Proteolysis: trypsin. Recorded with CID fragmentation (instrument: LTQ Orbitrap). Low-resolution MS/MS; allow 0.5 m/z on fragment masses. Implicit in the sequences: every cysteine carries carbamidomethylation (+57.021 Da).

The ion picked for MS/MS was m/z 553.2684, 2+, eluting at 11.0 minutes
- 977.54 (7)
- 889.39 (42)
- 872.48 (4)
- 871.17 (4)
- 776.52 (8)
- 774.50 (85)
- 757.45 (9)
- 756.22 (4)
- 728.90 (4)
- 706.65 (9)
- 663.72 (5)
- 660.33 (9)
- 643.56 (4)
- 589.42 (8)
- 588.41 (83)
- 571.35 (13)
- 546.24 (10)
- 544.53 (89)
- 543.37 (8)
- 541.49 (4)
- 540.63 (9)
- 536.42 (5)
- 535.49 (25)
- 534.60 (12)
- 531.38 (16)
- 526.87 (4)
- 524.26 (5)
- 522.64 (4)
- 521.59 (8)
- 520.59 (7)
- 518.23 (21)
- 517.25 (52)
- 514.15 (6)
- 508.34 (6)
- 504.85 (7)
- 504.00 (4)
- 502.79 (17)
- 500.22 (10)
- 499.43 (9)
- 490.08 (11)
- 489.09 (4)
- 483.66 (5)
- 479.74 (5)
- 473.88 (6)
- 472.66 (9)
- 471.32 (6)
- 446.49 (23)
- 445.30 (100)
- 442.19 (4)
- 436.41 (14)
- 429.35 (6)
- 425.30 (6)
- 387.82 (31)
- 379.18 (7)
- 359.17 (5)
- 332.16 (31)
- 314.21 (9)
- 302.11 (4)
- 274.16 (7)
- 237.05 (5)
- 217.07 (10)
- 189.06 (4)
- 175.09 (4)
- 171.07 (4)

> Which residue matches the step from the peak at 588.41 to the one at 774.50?
The observed gap, 186.09, agrees with the residue mass of tryptophan (W), 186.08.

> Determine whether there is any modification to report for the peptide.
No, none.

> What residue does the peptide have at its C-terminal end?
Lysine, symbol K.

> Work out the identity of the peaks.
ion	m/z
a2	189.06
b2	217.07
b3-18 or y3-18	314.21
b3 or y3	332.16
y7^2	387.82
y4-17	429.35
y8-18^2	436.41
y8^2	445.30
b4-18	500.22
y9^2	502.79
y5	517.25
precursor-18^2	544.53
b5-18 or y6-17	571.35
y6	588.41
b6	660.33
y7-17 or b7-17	757.45
y7	774.50
y8-17	872.48
y8	889.39

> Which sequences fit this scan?
TDDWAANGKK
ID confidence: confident

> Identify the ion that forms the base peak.
The peak at m/z 445.30 is assigned to y8^2, which represents the last 8 residues (DWAANGKK), charge 2+.

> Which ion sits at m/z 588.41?
The ion y6 accounts for m/z 588.41: the last 6 residues (AANGKK), charge 1+.

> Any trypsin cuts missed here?
Missed cleavage count: 1; located after K9.

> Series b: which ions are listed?
b2 and b6.